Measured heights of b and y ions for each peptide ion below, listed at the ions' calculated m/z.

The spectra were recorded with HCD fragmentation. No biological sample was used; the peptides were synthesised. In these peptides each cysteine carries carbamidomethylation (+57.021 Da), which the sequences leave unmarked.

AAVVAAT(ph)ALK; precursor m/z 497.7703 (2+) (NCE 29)
143.081 32 = b2 | 147.113 24 = y1 | 242.150 73 = b3 | 260.197 5 = y2 | 331.234 12 = y3 |
341.218 9 = b4 | 377.199 5 = y7 2+ | 583.285 12 = y5 | 654.322 100 = y6 | 753.391 94 = y7 |
852.459 27 = y8

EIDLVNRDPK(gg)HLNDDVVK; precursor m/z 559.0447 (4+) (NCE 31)
147.113 17 = y1 | 243.134 4 = b2 | 246.181 7 = y2 | 345.250 4 = y3 | 426.898 4 = y10 3+ |
460.277 6 = y4 | 470.248 8 = y8 2+ | 517.274 2 = y12 3+ | 555.289 34 = y13 3+ | 588.311 65 = y14 3+ |
626.006 30 = y15 3+ | 639.844 43 = y10 2+ | 664.348 100 = y16 3+ | 689.346 8 = y6 | 697.357 2 = y11 2+ |
702.043 2 = y17 3+ | 802.430 11 = y7 | 832.429 8 = y13 2+ | 881.963 5 = y14 2+ | 939.489 8 = y8 |
1052.537 3 = b9

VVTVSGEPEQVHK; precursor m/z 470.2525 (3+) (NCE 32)
147.113 11 = y1 | 199.144 41 = b2 | 284.172 26 = y2 | 300.192 7 = b3 | 320.674 3 = y5 2+ |
369.201 48 = y6 2+ | 383.240 8 = y3 | 462.233 5 = y8 2+ | 505.749 33 = y9 2+ | 511.299 9 = y4 |
555.283 10 = y10 2+ | 605.807 8 = y11 2+ | 640.341 8 = y5 | 655.341 2 = y12 2+ | 737.394 100 = y6 |
866.437 4 = y7 | 923.458 19 = y8 | 1010.490 77 = y9 | 1109.559 3 = y10

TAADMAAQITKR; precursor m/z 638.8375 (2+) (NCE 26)
173.092 36 = b2 | 175.119 32 = y1 | 244.129 13 = b3 | 303.214 9 = y2 | 359.156 32 = b4 |
404.262 13 = y3 | 459.763 26 = y8 2+ | 490.197 15 = b5 | 517.277 19 = y9 2+ | 517.346 12 = y4 |
552.795 100 = y10 2+ | 561.234 14 = b6 | 588.314 24 = y11 2+ | 645.404 31 = y5 | 716.441 63 = y6 |
787.478 76 = y7 | 873.413 8 = b9 | 918.519 46 = y8 | 1033.546 50 = y9 | 1104.583 48 = y10

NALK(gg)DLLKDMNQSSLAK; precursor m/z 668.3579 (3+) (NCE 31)
147.113 17 = y1 | 186.087 43 = b2 | 218.150 17 = y2 | 299.171 27 = b3 | 331.234 6 = y3 |
374.203 2 = y7 2+ | 418.266 7 = y4 | 505.298 18 = y5 | 541.309 4 = b4 | 561.285 27 = y10 2+ |
563.317 4 = b9 2+ | 617.827 18 = y11 2+ | 628.837 2 = b10 2+ | 633.357 13 = y6 | 656.336 4 = b5 |
674.369 14 = y12 2+ | 731.882 66 = y13 2+ | 747.400 28 = y7 | 769.420 4 = b6 | 793.404 2 = b13 2+ |
852.951 93 = y14 2+ | 878.440 14 = y8 | 882.504 7 = b7 | 893.462 4 = b15 2+ | 909.493 100 = y15 2+ |
928.980 3 = b16 2+ | 945.012 24 = y16 2+ | 993.467 34 = y9 | 1121.562 14 = y10 | 1125.626 2 = b9 |
1234.646 5 = y11 | 1462.757 2 = y13